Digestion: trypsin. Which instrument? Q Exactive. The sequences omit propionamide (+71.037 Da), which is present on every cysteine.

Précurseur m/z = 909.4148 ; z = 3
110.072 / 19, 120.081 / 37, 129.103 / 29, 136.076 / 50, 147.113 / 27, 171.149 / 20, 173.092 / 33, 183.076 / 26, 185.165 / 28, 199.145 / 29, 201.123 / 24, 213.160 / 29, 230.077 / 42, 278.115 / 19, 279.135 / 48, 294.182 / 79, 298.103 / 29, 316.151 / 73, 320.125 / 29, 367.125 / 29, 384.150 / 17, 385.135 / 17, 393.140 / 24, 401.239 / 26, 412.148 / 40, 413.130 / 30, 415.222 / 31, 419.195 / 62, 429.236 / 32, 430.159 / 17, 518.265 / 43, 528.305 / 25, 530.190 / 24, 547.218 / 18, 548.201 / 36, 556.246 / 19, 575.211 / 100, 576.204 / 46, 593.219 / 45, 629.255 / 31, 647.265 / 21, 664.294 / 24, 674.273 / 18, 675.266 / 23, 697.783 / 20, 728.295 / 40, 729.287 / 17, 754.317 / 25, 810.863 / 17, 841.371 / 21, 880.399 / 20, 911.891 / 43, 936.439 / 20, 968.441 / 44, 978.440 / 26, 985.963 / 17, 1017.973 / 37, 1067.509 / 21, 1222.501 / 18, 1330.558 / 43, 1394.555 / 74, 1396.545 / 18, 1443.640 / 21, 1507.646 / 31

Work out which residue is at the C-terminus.
K (lysine).

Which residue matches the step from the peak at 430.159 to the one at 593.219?
The gap is 163.060, which matches tyrosine (Y), residue mass 163.063.

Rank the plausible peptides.
EADNYVVLSDILGDEDHLGDM[+15.9949]DFK [99%]

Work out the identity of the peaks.
575.21 (b5-H2O); 294.18 (y2); 1394.56 (y12); 316.15 (internal LSD); 136.08 (immonium Y); 593.22 (b5); 968.44 (y17++); 1330.56 (y12-CH4SO); 911.89 (y16++); 230.08 (internal DN); 412.15 (b4-H2O); 728.30 (y6); 120.08 (immonium F); 1017.97 (y18++); 173.09 (a2); 429.24 (internal LSDI); 1507.65 (y13); 415.22 (internal VLSD); 413.13 (b4-NH3); 213.16 (internal VL); 298.10 (b3-H2O); 199.15 (internal VV); 129.10 (y1-H2O); 185.17 (internal VL-CO); 147.11 (y1); 183.08 (b2-H2O); 978.44 (y8); 754.32 (y13++); 201.12 (internal LS); 393.14 (internal DNY); 664.29 (y6-CH4SO); 675.27 (b6-NH3); 1443.64 (y13-CH4SO); 841.37 (y7); 1067.51 (y19++); 171.15 (internal VV-CO); 936.44 (y17-CH4SO++); 697.78 (y12++); 278.12 (internal NY); 110.07 (immonium H); 556.25 (y4); 674.27 (b6-H2O); 1222.50 (y10); 810.86 (y14++); 430.16 (b4)